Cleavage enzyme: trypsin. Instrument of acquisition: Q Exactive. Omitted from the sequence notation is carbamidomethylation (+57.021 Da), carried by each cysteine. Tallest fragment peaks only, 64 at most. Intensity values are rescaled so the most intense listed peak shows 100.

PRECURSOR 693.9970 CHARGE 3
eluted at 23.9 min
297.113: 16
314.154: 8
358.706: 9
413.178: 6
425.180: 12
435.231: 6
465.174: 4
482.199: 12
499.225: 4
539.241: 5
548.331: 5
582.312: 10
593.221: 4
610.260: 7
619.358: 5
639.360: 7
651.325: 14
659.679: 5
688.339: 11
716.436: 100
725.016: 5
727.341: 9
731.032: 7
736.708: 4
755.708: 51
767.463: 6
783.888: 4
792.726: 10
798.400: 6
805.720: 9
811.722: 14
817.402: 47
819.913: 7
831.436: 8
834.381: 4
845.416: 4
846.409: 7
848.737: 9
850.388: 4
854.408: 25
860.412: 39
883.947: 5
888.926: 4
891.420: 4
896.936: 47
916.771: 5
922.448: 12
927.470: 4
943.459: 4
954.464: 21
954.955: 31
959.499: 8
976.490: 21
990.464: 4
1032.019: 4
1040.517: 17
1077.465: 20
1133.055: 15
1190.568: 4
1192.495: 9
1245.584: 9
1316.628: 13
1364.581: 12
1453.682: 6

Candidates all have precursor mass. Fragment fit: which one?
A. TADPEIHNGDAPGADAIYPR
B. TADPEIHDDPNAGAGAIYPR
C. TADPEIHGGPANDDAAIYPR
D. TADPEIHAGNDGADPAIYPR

It's D: TADPEIHAGNDGADPAIYPR. How many b and y ions does each candidate match? 9 for A, 8 for B, 8 for C and 13 for D.

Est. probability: 0.99
Annotated peaks: y17(2+) at 896.936, y18(2+) at 954.464, y13 at 1316.628, b14 at 1364.581, y12 at 1245.584, y6(2+) at 358.706, y14(2+) at 727.341, y7 at 831.436, y9 at 959.499, y3 at 435.231, y14 at 1453.682, y5 at 619.358, y15(2+) at 783.888